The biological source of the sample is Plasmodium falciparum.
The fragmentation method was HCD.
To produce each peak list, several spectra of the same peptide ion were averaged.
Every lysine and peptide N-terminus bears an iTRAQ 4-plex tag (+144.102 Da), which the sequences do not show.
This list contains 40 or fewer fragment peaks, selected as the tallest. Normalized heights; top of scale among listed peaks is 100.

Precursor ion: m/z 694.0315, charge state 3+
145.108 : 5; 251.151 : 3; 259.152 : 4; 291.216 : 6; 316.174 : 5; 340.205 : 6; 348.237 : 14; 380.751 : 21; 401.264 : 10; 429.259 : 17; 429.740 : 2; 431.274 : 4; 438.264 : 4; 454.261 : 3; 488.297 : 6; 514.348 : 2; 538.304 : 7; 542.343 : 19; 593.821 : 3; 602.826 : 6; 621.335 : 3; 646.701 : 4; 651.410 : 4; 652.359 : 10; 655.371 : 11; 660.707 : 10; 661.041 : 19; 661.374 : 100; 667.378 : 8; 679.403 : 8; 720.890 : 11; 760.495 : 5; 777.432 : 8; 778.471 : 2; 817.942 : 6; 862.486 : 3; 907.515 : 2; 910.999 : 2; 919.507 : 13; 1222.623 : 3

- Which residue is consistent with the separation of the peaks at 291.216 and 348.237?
  For a gap of 57.021, the match is glycine (G), with residue mass 57.021.

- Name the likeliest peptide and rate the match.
  * NGILHVEAEDKGT(+79.97)GK (very strong, 99%)

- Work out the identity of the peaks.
  whole tag (145.108), int LH (251.151), b1 (259.152), y1 (291.216), b2 (316.174), b5(2+) (340.205), y2 (348.237), y5-98(2+) (380.751), a3 (401.264), b3 (429.259), y5(2+) (429.740), y3-98 (431.274), y6-98(2+) (438.264), b7(2+) (454.261), y4-98 (488.297), a4 (514.348), y8-98(2+) (538.304), b4 (542.343), a5 (651.410), y10-98(2+) (652.359), prec-98(3+) (661.374), b5 (679.403), y11-98(2+) (720.890), y5-98 (760.495), y12-98(2+) (777.432), b6 (778.471), b13-98(2+) (817.942), y14-98(2+) (862.486), b7 (907.515), b10 (1222.623)

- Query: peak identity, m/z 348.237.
  m/z 348.237 is labelled y2, which refers to the last 2 residues (GK), charge 1+.

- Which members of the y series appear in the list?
  y1, y2 and y5.